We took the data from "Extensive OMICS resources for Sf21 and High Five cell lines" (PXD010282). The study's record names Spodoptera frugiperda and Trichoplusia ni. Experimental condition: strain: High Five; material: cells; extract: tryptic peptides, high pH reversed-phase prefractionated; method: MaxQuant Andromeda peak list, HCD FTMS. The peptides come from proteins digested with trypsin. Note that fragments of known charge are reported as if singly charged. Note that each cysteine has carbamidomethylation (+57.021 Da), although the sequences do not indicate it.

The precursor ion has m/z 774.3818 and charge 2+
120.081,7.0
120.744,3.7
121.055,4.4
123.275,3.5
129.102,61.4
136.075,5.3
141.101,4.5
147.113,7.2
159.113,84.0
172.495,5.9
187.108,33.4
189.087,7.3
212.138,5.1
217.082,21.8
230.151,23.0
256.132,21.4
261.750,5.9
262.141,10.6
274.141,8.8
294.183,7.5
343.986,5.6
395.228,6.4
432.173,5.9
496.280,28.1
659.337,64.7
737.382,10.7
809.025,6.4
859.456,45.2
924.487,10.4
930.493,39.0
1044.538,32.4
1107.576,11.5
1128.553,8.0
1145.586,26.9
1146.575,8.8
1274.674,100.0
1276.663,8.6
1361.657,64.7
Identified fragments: 147.113 y1, 294.183 y2, 395.228 y3, 496.280 y4, 659.337 y5, 859.456 y7, 930.493 y8, 1044.538 y9, 1145.586 y10, 1361.657 y12, 187.108 b2, 274.141 b3, 129.102 y1-H2O, 1128.553 y10-NH3, 256.132 b3-H2O, 159.113 a2, 189.087 internal SE-CO, 217.082 internal SE, 432.173 internal SETN, 120.081 F immonium, 136.075 Y immonium
Proposed sequence: SVSETNASIYTTFK
Probability correct: 0.99
Modifications: none | Formula: C68H106N16O25 | Calculated mass: 1546.7515 Da | Intensity explained: 72% | Cleavages seen: 11 of 13 | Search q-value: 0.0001 | Precursor neutral mass: 1546.749 Da